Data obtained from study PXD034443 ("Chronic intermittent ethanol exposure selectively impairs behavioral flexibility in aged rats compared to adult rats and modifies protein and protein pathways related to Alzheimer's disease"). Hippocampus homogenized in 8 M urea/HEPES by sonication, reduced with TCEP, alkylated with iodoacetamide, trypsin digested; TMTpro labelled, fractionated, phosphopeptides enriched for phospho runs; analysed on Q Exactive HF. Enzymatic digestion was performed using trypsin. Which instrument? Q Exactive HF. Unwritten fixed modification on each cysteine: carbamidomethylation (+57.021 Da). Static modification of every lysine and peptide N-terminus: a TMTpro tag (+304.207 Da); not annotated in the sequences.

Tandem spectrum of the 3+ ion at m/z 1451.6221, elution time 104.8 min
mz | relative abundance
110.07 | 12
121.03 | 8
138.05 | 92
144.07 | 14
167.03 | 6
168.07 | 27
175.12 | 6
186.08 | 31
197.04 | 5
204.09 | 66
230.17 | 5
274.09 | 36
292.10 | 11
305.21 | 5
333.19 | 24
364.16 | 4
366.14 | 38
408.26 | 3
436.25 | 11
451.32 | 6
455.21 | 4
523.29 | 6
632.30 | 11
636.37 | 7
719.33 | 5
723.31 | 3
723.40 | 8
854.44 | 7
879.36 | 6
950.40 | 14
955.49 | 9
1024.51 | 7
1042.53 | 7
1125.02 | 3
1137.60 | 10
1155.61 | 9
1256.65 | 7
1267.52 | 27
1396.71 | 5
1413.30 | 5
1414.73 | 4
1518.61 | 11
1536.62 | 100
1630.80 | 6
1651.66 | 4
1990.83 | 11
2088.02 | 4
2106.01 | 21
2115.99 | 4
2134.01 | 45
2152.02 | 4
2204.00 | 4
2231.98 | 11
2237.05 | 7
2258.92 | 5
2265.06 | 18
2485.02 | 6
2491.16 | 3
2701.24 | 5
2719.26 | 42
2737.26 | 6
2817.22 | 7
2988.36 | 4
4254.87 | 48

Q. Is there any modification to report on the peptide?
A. Yes. Mods: phosphorylation on S15.

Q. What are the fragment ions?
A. 175.12 [y1]; 333.19 [y3]; 632.30 [y6]; 719.33 [y7]; 879.36 [y8]; 950.40 [y9]; 1267.52 [y12]; 1536.62 [y15]; 1651.66 [y16]; 1990.83 [y19]; 2258.92 [y21]; 2485.02 [y23]; 436.25 [b1]; 523.29 [b2]; 636.37 [b3]; 723.40 [b4]; 854.44 [b5]; 955.49 [b6]; 1042.53 [b7]; 1155.61 [b8]; 1256.65 [b9]; 1414.73 [b11]; 1630.80 [b13]; 2231.98 [b18]; 2817.22 [b23]; 1518.61 [y15-H2O]; 1024.51 [b7-H2O]; 1137.60 [b8-H2O]; 1396.71 [b11-H2O]; 2134.01 [b18-H3PO4]; 2265.06 [b19-H3PO4]; 2491.16 [b21-H3PO4]; 2719.26 [b23-H3PO4]; 2988.36 [b26-H3PO4]; 408.26 [a1]; 2204.00 [a18]; 364.16 [int. PEH]; 455.21 [int. PELD]; 110.07 [immonium H]; 305.21 [tag ion]

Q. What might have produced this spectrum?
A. MSLSMTSITSASEAS[Phospho]PEHMPELDPGDSTEACSPSDTGR
Match probability: 0.95

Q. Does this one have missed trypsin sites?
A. No missed cleavages.

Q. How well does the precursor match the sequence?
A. That is an error of +0.1 ppm, since the calculated m/z is 1451.6219.

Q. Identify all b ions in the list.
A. b1, b2, b3, b4, b5, b6, b7, b8, b9, b11, b13, b18 and b23.

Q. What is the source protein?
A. Amyloid-beta A4 precursor protein-binding family A member 2 (Apba2, O35431), residues 236 to 273.